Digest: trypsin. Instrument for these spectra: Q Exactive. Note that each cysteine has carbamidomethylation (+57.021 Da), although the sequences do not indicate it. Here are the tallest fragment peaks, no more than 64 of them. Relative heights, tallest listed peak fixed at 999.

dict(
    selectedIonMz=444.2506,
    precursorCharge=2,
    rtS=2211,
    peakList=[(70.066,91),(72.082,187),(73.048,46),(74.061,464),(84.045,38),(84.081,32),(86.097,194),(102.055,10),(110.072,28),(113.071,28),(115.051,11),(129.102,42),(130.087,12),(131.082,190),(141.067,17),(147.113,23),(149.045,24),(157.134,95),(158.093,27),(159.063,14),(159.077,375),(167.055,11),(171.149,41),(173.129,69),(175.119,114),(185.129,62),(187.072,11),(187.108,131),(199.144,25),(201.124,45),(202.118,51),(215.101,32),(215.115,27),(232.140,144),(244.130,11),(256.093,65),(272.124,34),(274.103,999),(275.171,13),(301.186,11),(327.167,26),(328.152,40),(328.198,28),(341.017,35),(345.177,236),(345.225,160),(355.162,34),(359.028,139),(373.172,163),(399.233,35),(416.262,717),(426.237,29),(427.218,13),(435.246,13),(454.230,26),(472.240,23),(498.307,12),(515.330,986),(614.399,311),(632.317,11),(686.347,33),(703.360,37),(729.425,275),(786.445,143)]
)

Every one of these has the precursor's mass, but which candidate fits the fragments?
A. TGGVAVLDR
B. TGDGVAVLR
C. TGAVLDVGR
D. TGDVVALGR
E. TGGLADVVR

Candidate D. Matched b and y ions per candidate: 4 for A, 6 for B, 5 for C, 12 for D and 4 for E.

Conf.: 99%
Labelled peaks: imm. V = 72.082 | a1 = 74.061 | imm. L/I = 86.097 | a2 = 131.082 | b2-H2O = 141.067 | int. AL-CO = 157.134 | y1-NH3 = 158.093 | b2 = 159.077 | int. VV-CO = 171.149 | y1 = 175.119 | int. AL = 185.129 | int. DV-CO = 187.108 | int. VV = 199.144 | int. DV = 215.101 | y2-NH3 = 215.115 | y2 = 232.140 | b3-H2O = 256.093 | int. GDV = 272.124 | b3 = 274.103 | y3-NH3 = 328.198 | a4 = 345.177 | y3 = 345.225 | b4-H2O = 355.162 | b4 = 373.172 | y4-NH3 = 399.233 | y4 = 416.262 | precursor-H2O²⁺ = 435.246 | b5-H2O = 454.230 | b5 = 472.240 | y5-NH3 = 498.307 | y5 = 515.330 | y6 = 614.399 | y7 = 729.425 | y8 = 786.445